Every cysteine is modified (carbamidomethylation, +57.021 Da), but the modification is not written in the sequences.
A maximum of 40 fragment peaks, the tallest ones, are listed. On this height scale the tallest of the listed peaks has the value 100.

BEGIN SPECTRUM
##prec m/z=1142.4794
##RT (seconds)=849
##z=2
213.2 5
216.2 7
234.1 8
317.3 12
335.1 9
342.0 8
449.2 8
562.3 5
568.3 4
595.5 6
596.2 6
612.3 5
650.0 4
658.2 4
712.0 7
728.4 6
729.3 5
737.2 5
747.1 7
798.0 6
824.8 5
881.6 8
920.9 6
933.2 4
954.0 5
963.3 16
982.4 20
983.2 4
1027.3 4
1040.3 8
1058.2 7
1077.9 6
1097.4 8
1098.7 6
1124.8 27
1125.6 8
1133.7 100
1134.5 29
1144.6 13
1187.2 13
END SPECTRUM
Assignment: ETESQTASSHEDTGSSSNNTSK (confidence 99%)
Modifications: none; Calculated mass: 2282.9371 Da; Precursor error: +3.1 ppm; Share of listed intensity explained: 59%; Cleavages seen: 12 of 21; From protein: Uncharacterized membrane protein YttA (yttA, Q795Q5); Location: 170-191; Protein's organism: Bacillus subtilis; Neutral mass: 2282.944 Da; Stretches of unproven order: S4-A7, S8-H10, G14-S15, S16-N18, S21-K22
Assignments:
* 216.2 = y2-H2O
* 234.1 = y2
* 335.1 = y3
* 342.0 = b3-H2O
* 449.2 = y4
* 658.2 = b6-H2O
* 737.2 = y7
* 747.1 = b7
* 881.6 = y9
* 963.3 = y19++
* 982.4 = y10
* 983.2 = y10 isotope
* 1027.3 = y20++
* 1040.3 = b10-H2O
* 1058.2 = b10
* 1077.9 = y21++
* 1097.4 = y11
* 1133.7 = prec-H2O++
* 1187.2 = b11

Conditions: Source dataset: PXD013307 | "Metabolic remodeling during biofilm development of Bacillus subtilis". Organism: Bacillus subtilis subsp. subtilis NCIB 3610 = ATCC 6051 = DSM 10. Digest: trypsin. The technique used to fragment the peptides was HCD. Fragment masses are of low resolution, good to about 0.5 m/z.